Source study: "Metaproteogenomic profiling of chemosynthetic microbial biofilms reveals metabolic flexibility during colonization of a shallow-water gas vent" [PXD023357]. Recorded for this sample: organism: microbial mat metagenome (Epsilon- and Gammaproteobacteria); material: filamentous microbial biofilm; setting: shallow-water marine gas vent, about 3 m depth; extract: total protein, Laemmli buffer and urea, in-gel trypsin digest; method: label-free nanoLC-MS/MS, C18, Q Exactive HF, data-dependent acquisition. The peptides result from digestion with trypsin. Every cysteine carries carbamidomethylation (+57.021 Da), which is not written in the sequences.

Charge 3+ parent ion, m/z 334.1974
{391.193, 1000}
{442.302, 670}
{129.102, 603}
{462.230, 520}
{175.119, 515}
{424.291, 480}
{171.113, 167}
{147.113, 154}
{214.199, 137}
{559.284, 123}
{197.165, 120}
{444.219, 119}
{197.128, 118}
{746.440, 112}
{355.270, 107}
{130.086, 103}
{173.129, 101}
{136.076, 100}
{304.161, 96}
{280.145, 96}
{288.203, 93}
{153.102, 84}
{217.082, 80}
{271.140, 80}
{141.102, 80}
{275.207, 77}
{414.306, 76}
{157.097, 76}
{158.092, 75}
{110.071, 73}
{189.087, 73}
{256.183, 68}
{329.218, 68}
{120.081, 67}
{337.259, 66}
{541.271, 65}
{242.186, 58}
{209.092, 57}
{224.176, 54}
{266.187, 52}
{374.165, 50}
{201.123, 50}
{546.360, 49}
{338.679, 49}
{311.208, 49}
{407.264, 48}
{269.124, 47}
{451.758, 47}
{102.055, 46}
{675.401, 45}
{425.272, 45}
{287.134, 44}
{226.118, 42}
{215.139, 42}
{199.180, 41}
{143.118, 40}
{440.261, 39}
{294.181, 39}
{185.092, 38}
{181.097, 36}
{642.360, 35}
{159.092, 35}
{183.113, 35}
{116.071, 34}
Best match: KLISPASER (0.99)
Precursor mass error: -0.9 ppm
Peaks accounted for:
175.12 → y1
304.16 → y2
391.19 → y3
462.23 → y4
559.28 → y5
280.15 → y5++
242.19 → b2
355.27 → b3
442.30 → b4
158.09 → y1-NH3
287.13 → y2-NH3
374.17 → y3-NH3
444.22 → y4-H2O
541.27 → y5-H2O
271.14 → y5-H2O++
224.18 → b2-H2O
337.26 → b3-H2O
424.29 → b4-H2O
425.27 → b4-NH3
414.31 → a4
157.10 → int(SP-CO)
173.13 → int(IS-CO)
183.11 → int(IS-H2O)
185.09 → int(SP)
189.09 → int(SE-CO)
201.12 → int(IS)
217.08 → int(SE)
102.06 → immonium E